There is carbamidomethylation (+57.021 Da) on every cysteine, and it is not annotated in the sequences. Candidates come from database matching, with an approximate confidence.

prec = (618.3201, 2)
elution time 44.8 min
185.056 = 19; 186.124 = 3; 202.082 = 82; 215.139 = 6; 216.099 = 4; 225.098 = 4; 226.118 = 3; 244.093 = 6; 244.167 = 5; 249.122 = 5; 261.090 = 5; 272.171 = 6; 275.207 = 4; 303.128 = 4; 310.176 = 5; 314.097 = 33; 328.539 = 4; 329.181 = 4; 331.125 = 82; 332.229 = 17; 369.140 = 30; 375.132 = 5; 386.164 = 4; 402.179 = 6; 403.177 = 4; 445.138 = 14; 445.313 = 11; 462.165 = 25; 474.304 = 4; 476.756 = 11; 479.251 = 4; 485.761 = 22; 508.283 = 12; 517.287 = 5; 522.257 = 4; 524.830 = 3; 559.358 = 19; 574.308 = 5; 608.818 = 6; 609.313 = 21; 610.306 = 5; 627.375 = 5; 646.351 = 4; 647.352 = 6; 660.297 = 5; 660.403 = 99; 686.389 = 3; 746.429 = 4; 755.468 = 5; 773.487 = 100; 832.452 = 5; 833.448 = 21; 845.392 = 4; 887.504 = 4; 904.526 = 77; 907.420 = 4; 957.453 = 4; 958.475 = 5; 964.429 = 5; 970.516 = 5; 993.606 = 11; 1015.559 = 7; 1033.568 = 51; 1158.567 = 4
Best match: SNEMITNLGKK isolated at M+1 - 90%
Mods: none | Formula: C51H91N15O18S | Explained intensity: 76% | Species: Homo sapiens | Residues whose order the peaks leave open: none
Interpreted peaks:
185.056 = 19 = b2-17; 186.124 = 3 = GK internal; 202.082 = 82 = b2; 215.139 = 6 = IT internal; 216.099 = 4 = TN internal; 225.098 = 4 = ?; 226.118 = 3 = ?; 244.093 = 6 = NE internal; 244.167 = 5 = ?; 249.122 = 5 = ?; 261.090 = 5 = EM internal; 272.171 = 6 = ?; 275.207 = 4 = y2; 303.128 = 4 = a3; 310.176 = 5 = ?; 314.097 = 33 = b3-17; 328.539 = 4 = ?; 329.181 = 4 = ITN internal; 331.125 = 82 = b3; 332.229 = 17 = y3; 369.140 = 30 = ?; 375.132 = 5 = NEM internal; 386.164 = 4 = ?; 402.179 = 6 = ?; 403.177 = 4 = ?; 445.138 = 14 = b4-17; 445.313 = 11 = y4; 462.165 = 25 = b4; 474.304 = 4 = ?; 476.756 = 11 = ?; 479.251 = 4 = ?; 485.761 = 22 = ?; 508.283 = 12 = y9-18^2; 517.287 = 5 = y9^2; 522.257 = 4 = ?; 524.830 = 3 = ?; 559.358 = 19 = y5; 574.308 = 5 = y10^2; 608.818 = 6 = p-18^2; 609.313 = 21 = p-17^2; 610.306 = 5 = ?; 627.375 = 5 = ?; 646.351 = 4 = ?; 647.352 = 6 = ?; 660.297 = 5 = ?; 660.403 = 99 = y6; 686.389 = 3 = ?; 746.429 = 4 = ?; 755.468 = 5 = ?; 773.487 = 100 = y7; 832.452 = 5 = ?; 833.448 = 21 = ?; 845.392 = 4 = ?; 887.504 = 4 = y8-17; 904.526 = 77 = y8; 907.420 = 4 = ?; 957.453 = 4 = ?; 958.475 = 5 = ?; 964.429 = 5 = ?; 970.516 = 5 = ?; 993.606 = 11 = ?; 1015.559 = 7 = y9-18; 1033.568 = 51 = y9; 1158.567 = 4 = ?

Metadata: Sample organism: Homo sapiens. Conditions of this sample: run type: fraction series; material: cell lysate tryptic digest; method: 2D SCX-RP UHPLC-MS/MS, long gradients; fraction: SCX 50 mM salt step. The peptides come from proteins digested with trypsin. Fragmentation type: HCD.